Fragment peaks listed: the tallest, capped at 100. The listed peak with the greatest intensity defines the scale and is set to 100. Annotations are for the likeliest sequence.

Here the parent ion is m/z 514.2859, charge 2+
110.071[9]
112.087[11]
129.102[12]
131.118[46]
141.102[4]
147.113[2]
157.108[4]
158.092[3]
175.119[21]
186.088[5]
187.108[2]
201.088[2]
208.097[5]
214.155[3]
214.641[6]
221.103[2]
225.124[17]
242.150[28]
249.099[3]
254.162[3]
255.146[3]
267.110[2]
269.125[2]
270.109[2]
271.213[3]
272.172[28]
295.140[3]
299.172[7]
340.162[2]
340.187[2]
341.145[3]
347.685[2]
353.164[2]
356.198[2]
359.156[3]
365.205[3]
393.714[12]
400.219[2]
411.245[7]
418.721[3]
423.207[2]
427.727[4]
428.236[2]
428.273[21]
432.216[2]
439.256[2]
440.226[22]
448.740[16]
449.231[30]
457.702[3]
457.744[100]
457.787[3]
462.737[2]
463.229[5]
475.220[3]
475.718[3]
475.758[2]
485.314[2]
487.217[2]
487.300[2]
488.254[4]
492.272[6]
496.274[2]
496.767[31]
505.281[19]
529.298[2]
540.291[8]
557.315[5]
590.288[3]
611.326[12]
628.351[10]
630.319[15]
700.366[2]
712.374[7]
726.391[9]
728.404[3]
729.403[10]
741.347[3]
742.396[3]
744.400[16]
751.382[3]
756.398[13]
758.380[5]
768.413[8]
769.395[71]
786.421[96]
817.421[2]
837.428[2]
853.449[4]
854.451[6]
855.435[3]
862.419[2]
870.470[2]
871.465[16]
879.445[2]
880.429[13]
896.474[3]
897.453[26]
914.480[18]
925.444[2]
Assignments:
175.119	y1 +R
272.172	y2 +P
428.273	y3 +R
557.315	y4 +E
628.351	y5 +A
729.403	y6 +T
365.205	y6++
786.421	y7 +G
393.714	y7++
914.480	y8 +Q
457.744	y8++
242.150	b2 +IQ
299.172	b3 +G
400.219	b4 +T
756.398	b7 +AER
853.449	b8 +P
157.108	y1-H2O
158.092	y1-NH3
254.162	y2-H2O
255.146	y2-NH3
411.245	y3-NH3
540.291	y4-NH3
611.326	y5-NH3
712.374	y6-NH3
356.198	y6-H2O++
768.413	y7-H2O
769.395	y7-NH3
896.474	y8-H2O
897.453	y8-NH3
448.740	y8-H2O++
449.231	y8-NH3++
225.124	b2-NH3
418.721	b8-NH3++
214.155	a2
728.404	a7
505.281	precursor-H2O++
186.088	QG internal
201.088	AE internal
359.156	GTAE internal
112.087	immonium R-NH3
Putative IDs:
  IQGTAERPR [99%]
Mods: none; Molecular formula: C42H74N16O14; Intensity explained: 66%; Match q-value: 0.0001; Source protein: Large ribosomal subunit protein uL18 (rplR, A0A857DGK0); Observed mass: 1026.557 Da

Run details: The sample analysed here came from Dehalobacter restrictus. Proteins were digested with trypsin. How were the spectra acquired? On Orbitrap Exploris 480, using HCD.